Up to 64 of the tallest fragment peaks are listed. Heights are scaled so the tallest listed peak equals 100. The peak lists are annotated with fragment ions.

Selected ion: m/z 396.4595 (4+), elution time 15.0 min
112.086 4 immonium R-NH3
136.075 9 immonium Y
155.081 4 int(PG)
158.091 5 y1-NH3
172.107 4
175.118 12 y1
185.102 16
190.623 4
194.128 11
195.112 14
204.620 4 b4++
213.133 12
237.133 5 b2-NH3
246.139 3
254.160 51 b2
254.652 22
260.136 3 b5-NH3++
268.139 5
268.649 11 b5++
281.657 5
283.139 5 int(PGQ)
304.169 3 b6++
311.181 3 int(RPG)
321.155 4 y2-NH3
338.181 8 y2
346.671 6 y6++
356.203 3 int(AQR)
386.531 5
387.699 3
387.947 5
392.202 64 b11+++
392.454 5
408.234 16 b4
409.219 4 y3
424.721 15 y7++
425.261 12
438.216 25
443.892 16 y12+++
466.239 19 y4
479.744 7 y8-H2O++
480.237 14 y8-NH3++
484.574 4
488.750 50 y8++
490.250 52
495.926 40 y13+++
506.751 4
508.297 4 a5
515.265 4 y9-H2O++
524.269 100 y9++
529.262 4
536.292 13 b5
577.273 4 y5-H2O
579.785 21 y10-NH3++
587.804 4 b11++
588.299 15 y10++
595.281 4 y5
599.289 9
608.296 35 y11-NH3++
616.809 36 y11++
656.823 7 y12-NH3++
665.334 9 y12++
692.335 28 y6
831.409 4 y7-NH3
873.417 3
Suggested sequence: PRPGQAQRPEGAYR
How sure: near certain, 99%
PTMs: none; Calculated monoisotopic mass: 1581.8124 Da; Error: -2.2 ppm; Explained intensity: 75%; Bond coverage: 13 of 13; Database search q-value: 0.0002; Precursor neutral mass: 1581.809 Da; Termini: one end was not made by the enzyme; Order not shown by the fragments: none

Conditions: Species in the dataset: Yarrowia lipolytica and Rhodotorula toruloides. Recorded for this sample: strain: IFO0880; material: cells; method: label-free data-dependent acquisition, Orbitrap Fusion Lumos. The protease here was trypsin. Which fragmentation method? HCD.